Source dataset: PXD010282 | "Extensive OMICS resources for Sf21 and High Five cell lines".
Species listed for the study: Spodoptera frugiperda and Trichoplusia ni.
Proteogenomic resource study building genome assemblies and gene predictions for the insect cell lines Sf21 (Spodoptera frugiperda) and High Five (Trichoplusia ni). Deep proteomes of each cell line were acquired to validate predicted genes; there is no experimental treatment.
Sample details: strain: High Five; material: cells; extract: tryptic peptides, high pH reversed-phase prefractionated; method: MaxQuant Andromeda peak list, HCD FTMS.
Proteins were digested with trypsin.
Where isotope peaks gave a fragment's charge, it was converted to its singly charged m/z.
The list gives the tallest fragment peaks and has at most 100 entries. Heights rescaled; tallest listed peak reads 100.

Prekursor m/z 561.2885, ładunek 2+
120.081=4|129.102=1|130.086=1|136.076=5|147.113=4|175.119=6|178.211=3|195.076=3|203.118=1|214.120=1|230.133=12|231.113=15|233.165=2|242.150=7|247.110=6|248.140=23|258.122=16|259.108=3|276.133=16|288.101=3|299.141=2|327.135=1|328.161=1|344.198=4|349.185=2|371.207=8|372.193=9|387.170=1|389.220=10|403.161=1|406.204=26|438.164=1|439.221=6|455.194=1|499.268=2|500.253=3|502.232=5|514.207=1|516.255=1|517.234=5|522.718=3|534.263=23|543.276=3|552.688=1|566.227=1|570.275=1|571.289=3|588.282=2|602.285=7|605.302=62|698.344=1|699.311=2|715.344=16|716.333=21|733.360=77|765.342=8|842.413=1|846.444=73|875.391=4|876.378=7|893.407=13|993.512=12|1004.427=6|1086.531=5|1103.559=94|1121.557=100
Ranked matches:
1. QFIQAQGSSR	0.99
Formula: C47H76N16O16
Precursor mass error: -0.1 ppm
Matched intensity: 56%
Bond coverage: 8 of 9
Organism: Trichoplusia ni
Observed mass: 1120.562 Da
Interpreted peaks:
120.081  F immonium
175.119  y1
242.150  internal IQ
248.140  a2
258.122  b2-H2O
259.108  b2-NH3
276.133  b2
328.161  internal QAQ
349.185  y3
371.207  b3-H2O
372.193  b3-NH3
389.220  b3
406.204  y4
499.268  b4-H2O
500.253  b4-NH3
516.255  y5-H2O
517.234  y5-NH3
534.263  y5
571.289  b5-NH3
605.302  y6
715.344  y7-H2O
716.333  y7-NH3
733.360  y7
842.413  b8-H2O
846.444  y8
993.512  y9